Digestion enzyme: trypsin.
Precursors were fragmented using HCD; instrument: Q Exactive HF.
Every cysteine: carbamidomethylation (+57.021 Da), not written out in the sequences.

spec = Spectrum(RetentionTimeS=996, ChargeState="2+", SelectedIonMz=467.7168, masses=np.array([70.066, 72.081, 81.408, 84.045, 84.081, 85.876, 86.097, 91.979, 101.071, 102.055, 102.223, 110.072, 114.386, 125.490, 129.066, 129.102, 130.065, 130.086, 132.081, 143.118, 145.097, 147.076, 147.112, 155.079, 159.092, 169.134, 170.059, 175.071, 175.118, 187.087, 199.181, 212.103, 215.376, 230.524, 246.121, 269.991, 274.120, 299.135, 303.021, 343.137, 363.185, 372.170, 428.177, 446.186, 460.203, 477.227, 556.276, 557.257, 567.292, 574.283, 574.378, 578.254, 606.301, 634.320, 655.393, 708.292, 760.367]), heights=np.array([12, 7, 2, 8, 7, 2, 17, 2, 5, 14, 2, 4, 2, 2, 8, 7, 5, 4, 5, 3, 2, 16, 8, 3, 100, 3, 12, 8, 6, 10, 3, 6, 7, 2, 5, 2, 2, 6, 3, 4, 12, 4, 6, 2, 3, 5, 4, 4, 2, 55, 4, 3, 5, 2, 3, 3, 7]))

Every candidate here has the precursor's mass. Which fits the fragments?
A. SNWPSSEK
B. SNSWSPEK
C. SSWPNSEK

Which one? C, SSWPNSEK. Ion types: b and y; matched: 2 for A, 1 for B and 6 for C.

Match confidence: 99%
Fragment ions: {"P immonium": 70.066, "E-H2O immonium": 84.045, "K-NH3 immonium": 84.081, "E immonium": 102.055, "y1-H2O": 129.102, "y1-NH3": 130.086, "a2": 147.076, "y1": 147.112, "W immonium": 159.092, "b2": 175.071, "int PN": 212.103, "int SW-CO": 246.121, "int SW": 274.120, "int PNS": 299.135, "b3-H2O": 343.137, "y3": 363.185, "y6-NH3^2": 372.170, "int PNSE": 428.177, "y4-NH3": 460.203, "y4": 477.227, "y5-H2O": 556.276, "y5-NH3": 557.257, "y5": 574.283, "y6": 760.367}